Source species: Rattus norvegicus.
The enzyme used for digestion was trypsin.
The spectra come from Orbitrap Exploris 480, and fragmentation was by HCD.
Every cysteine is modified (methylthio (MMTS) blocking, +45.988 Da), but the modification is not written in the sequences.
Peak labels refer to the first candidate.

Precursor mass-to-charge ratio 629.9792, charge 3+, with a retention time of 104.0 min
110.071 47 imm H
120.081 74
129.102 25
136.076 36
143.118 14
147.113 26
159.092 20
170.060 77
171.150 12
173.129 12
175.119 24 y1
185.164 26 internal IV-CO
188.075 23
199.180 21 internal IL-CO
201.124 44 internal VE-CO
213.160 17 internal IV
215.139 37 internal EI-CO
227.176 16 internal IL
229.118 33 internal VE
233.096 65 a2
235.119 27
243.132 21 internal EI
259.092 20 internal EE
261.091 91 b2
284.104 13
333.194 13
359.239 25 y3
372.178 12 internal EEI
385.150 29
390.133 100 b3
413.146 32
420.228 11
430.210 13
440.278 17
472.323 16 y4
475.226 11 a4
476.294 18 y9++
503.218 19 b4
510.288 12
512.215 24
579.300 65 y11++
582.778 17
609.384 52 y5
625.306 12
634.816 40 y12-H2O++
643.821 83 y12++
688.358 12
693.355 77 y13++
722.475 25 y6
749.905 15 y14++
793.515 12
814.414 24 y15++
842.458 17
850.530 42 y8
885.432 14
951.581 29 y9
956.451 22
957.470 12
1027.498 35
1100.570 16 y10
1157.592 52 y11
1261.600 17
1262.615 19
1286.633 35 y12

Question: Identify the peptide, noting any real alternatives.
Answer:
#1 MEEIVEGCTGALHILAR: 99%

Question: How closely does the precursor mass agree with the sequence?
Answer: The calculated m/z equals 629.9757; accordingly, the error equals +5.6 ppm.

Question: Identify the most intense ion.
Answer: m/z 390.133 is b3: the first 3 residues (MEE), charge 1+.

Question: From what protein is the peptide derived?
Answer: Junction plakoglobin (Jup, Q6P0K8), residues 556 to 572 (shared; other genes: 1).